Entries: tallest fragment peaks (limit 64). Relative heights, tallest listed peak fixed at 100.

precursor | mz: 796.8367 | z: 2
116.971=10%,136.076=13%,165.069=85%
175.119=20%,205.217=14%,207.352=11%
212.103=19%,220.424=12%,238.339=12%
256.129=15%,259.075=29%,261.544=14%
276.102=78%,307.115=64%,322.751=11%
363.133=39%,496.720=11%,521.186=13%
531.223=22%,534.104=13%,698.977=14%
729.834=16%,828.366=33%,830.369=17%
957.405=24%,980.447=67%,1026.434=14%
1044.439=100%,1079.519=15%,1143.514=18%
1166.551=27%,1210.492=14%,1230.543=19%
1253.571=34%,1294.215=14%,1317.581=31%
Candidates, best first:
  M[+15.9949]QSSVSESSFQM[+15.9949]GR | 99%
Mods: oxidation on M1 and oxidation on M12 | Elemental formula: C62H101N19O26S2 | Calculated mass: 1591.6607 Da | Precursor error: -1.1 ppm | Explained intensity: 61% | Bond coverage: 7 of 13 | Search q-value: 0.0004 | Organism: Mus musculus | Residues the ladder does not order: M1-Q2, S8-G13
Annotated peaks:
mz,ion
175.12,y1
212.10,b2-CH4SO
259.08,b2-NH3
276.10,b2
363.13,b3
531.22,b5-H2O
828.37,y7
957.41,y8
980.45,y9-CH4SO
1026.43,y9-H2O
1044.44,y9
1079.52,y10-CH4SO
1143.51,y10
1166.55,y11-CH4SO
1230.54,y11
1253.57,y12-CH4SO
1317.58,y12

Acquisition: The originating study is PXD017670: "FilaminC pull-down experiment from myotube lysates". The study covers Homo sapiens and Mus musculus. Pull-down study testing whether FILIP1 and other myotube proteins bind differently to two filamin C (FLNc) fragments. His-tagged FLNc domains 1-3 and domains 18-21 on Ni-NTA beads were used as bait in lysates of differentiated mouse C2 myotubes, with empty beads as control; one gel band per lane was analysed. Digestion enzyme: trypsin. The mass spectrometer was Q Exactive. The software merged each recognised isotope cluster into one peak at charge 1.